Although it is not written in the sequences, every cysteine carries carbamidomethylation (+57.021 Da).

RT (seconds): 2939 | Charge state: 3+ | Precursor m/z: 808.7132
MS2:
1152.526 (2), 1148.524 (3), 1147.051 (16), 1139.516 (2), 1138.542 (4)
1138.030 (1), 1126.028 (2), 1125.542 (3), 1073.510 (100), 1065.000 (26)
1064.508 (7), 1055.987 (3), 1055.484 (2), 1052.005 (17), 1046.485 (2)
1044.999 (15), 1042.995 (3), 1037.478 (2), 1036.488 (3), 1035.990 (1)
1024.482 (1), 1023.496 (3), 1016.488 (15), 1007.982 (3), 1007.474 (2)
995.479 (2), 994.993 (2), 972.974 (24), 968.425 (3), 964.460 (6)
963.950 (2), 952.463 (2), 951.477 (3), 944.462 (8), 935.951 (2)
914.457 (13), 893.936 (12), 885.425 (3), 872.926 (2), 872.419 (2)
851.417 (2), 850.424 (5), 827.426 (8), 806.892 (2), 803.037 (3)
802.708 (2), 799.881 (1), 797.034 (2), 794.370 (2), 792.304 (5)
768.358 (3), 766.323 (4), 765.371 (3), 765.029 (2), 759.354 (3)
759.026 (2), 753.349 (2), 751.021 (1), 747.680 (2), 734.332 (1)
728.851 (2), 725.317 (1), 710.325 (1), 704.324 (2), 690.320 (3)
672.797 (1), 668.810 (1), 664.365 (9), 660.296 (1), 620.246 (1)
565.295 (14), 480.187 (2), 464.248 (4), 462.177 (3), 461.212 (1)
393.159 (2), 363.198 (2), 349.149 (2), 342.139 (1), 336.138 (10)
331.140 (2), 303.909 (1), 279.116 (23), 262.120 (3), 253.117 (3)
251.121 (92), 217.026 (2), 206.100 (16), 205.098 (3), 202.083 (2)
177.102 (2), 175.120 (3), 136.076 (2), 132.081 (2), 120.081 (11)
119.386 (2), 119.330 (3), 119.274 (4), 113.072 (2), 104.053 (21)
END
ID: MFGGSGTSSRPSSNR(cit)SYVTTSTR, probability 85%; else MFGGSGTSSRPSSN(deam)RSYVTTSTR, probability 5%
Localization is not certain.
Mods: citrullination on R15
Chemical formula: C98H158N32O38S
Theoretical neutral mass: 2423.1136 Da
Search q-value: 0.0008
Species: Mus musculus
Observed mass: 2423.118 Da
Stretches of unproven order: S9-R10, P11-R15, S21-T22
Fragment matches, taking the likeliest candidate: 104.053 [imm. M]; 120.081 [imm. F]; 136.076 [imm. Y]; 175.120 [y1+]; 177.102 [internal FG-CO]; 202.083 [internal SN]; 205.098 [internal FG]; 251.121 [a2+]; 262.120 [internal FGG]; 279.116 [b2+]; 336.138 [b3+]; 349.149 [internal FGGS]; 363.198 [y3+]; 393.159 [b4+]; 462.177 [b5-H2O+]; 464.248 [y4+]; 480.187 [b5+]; 565.295 [y5+]; 620.246 [b7-H2O+]; 664.365 [y6+]; 728.851 [y13++]; 765.029 [y22+++]; 802.708 [parent-H2O+++]; 803.037 [parent-NH3+++]; 827.426 [y7+]; 850.424 [y15++]; 885.425 [y16-NH3++]; 893.936 [y16++]; 914.457 [y8+]; 935.951 [y17-NH3++]; 944.462 [y17++]; 964.460 [y18-NH3++]; 968.425 [b10+]; 972.974 [y18++]; 1007.474 [y19-H2O++]; 1007.982 [y19-NH3++]; 1016.488 [y19++]; 1035.990 [y20-H2O++]; 1036.488 [y20-NH3++]; 1044.999 [y20++]; 1064.508 [y21-H2O++]; 1065.000 [y21-NH3++]; 1073.510 [y21++]; 1138.030 [y22-H2O++]; 1138.542 [y22-NH3++]; 1147.051 [y22++]

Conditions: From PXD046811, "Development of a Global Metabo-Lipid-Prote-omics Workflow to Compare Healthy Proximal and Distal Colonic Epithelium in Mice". In terms of species, the sample is from Mus musculus. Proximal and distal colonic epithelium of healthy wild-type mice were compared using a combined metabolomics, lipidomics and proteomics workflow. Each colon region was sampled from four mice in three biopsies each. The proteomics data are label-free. Recorded for this sample: genotype: wild type; health: healthy. Proteins were subjected to digestion with trypsin. How were the spectra acquired? On Q Exactive HF-X, using HCD.